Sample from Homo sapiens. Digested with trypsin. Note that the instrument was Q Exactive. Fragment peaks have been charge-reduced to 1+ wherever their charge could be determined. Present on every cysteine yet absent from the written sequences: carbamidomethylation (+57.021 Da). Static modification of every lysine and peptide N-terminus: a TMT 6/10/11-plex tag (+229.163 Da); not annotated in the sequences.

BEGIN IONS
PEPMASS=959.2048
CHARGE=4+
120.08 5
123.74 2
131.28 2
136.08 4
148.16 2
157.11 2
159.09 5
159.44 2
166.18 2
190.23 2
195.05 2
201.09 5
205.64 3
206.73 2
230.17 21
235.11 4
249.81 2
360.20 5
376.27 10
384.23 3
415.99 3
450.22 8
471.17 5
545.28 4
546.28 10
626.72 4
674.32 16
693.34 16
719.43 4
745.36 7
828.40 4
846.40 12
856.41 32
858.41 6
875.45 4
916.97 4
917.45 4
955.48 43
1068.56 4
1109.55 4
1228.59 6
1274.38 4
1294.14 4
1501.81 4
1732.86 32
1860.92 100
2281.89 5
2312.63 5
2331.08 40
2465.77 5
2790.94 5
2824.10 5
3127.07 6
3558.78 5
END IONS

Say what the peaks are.
120.08: F immonium, 136.08: Y immonium, 159.09: W immonium, 201.09: EA internal, 230.17: cleaved tag, 360.20: y3, 471.17: PEED internal, 545.28: b3, 546.28: y4, 674.32: b4, 693.34: y5, 745.36: b5, 828.40: b6-H2O, 846.40: b6, 856.41: y6, 858.41: b12-NH3++, 955.48: y7, 1068.56: y8, 1228.59: y9, 1732.86: b12, 1860.92: b13, 2331.08: b17

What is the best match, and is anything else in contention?
EGEEATAEAEEKQPEEDFQCIVYFWQGR
P(correct): 99%